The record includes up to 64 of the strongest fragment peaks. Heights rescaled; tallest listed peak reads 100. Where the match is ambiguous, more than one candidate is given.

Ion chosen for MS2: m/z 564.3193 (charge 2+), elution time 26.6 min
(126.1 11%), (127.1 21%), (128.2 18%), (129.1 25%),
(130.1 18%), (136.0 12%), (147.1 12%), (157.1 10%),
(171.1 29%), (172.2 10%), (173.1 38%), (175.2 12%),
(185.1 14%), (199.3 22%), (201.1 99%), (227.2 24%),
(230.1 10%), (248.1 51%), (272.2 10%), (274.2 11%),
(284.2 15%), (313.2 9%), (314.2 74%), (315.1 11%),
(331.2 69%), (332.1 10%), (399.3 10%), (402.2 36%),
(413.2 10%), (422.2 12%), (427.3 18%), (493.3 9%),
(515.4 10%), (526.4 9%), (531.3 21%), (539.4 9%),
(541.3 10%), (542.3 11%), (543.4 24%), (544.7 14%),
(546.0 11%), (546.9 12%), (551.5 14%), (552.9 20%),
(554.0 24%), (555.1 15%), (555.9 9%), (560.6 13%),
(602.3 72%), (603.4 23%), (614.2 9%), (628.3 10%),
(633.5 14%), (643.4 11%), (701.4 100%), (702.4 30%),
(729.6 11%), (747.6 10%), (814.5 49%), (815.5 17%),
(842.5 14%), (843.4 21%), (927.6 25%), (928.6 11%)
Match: AELLVAEAPSK
Estimated confidence: 99%
Also possible: none
PTMs: none; Formula: C50H86N12O17; Monoisotopic mass: 1126.6234 Da; Backbone bonds with an ion: 8 of 10; Source protein: Basement membrane-specific heparan sulfate proteoglycan core protein (Hspg2, Q05793); Species: Mus musculus; Order taken from the database: A1-E2, P9-S10
Peak identities:
| m/z | ion |
|---|---|
| 129.1 | y1-H2O |
| 147.1 | y1 |
| 173.1 | a2 |
| 201.1 | b2 |
| 313.2 | y3-H2O |
| 314.2 | b3 |
| 331.2 | y3 |
| 402.2 | y4 |
| 427.3 | b4 |
| 526.4 | b5 |
| 531.3 | y5 |
| 602.3 | y6 |
| 603.4 | y6 13C |
| 701.4 | y7 |
| 702.4 | y7 13C |
| 814.5 | y8 |
| 815.5 | y8 13C |
| 927.6 | y9 |
| 928.6 | y9 13C |

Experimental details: Source species: Mus musculus. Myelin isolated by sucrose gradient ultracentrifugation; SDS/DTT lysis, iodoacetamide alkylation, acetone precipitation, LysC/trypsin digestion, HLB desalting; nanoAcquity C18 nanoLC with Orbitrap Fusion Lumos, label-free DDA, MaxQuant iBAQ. Digestion enzyme: trypsin. Setup: Orbitrap Fusion Lumos, HCD. The fragment scans are low resolution (about ±0.5 m/z).